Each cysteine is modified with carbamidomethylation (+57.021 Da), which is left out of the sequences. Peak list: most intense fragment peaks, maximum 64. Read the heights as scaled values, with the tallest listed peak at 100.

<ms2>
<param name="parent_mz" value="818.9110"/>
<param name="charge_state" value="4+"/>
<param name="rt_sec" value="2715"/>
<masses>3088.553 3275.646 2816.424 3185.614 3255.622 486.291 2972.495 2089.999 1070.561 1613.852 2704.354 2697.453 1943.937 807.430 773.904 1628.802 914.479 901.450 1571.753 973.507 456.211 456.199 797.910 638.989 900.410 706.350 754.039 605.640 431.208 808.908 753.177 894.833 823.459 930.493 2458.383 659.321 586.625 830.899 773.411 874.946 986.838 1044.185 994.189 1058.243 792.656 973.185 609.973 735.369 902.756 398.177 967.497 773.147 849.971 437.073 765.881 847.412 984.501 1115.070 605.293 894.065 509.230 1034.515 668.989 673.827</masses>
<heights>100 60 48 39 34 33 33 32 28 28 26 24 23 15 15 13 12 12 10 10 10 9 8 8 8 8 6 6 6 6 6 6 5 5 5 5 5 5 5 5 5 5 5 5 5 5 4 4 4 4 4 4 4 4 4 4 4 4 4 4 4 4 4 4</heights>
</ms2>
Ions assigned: y4+ at 486.291 | y7+ +QYH at 914.479 | y9+ +GV at 1070.561 | y13+ at 1613.852 | y13++ at 807.430 | y22+ at 2704.354 | y26+ at 3088.553 | y27+ +P at 3185.614 | b5+ at 456.211 | b18+ at 2089.999 | b20+++ +IG at 754.039 | internal PWF at 431.208
Call: SPN(+0.98)GVLPEIVERDDHPWFIGVQYHPELK, 85%
Modified residues: deamidation on N3 | Formula: C151H222N38O44 | Intensity explained: 41% | Protein match: CTP synthase (pyrG, B8GW64) | Position in protein: 499-526 | Species: Caulobacter vibrioides | Order not fixed by the main ion series: N3-V5, P7-H15, P16-F18, Q22-H24, P25-K28

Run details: Organism: Caulobacter vibrioides NA1000. Sample conditions: strain: NA1000; material: whole cells. Digestion enzyme: trypsin. The data come from timsTOF Pro.